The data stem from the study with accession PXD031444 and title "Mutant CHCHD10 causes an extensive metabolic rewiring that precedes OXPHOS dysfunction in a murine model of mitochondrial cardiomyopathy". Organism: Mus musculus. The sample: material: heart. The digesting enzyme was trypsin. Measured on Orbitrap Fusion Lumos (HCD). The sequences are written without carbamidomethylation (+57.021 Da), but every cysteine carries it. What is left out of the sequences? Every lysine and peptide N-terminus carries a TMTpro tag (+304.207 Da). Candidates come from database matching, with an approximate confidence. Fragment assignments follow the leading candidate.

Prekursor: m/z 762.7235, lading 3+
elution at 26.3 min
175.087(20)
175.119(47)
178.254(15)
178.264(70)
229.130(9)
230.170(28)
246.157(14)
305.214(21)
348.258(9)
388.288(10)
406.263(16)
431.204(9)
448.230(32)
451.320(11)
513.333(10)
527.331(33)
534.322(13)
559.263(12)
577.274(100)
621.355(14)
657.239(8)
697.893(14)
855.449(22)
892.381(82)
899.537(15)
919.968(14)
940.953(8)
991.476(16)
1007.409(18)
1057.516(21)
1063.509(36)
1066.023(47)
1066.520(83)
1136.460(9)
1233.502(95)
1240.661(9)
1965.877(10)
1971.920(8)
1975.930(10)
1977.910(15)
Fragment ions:
175.119: y1 +R
246.157: y2 +A
448.230: y3 +W[Oxidation]
577.274: y4 +E
892.381: y7 +EAD
1007.409: y8 +D
1136.460: y9 +E
1233.502: y10 +P
940.953: y13++ +QSK
406.263: b1 +T
534.322: b2 +Q
621.355: b3 +S
527.331: b4++ +K
697.893: b7++ +PED
855.449: b10++ +EAD
919.968: b11++ +E
229.130: y2-NH3
431.204: y3-NH3
559.263: y4-H2O
657.239: int. PEDEAD
305.214: whole tag
Potential peptides:
  TQSKPEDEADEW[Oxidation]AR, 0.90
Elemental formula: C85[13C]14H154N22[15N]4O35
Share of listed intensity explained: 57%
Protein: LIM domain-binding protein 3 (Ldb3, Q9JKS4)
Protein positions: 249-262
Species: Mus musculus
Measured neutral mass: 2285.149 Da
Stretches of unproven order: E8-D10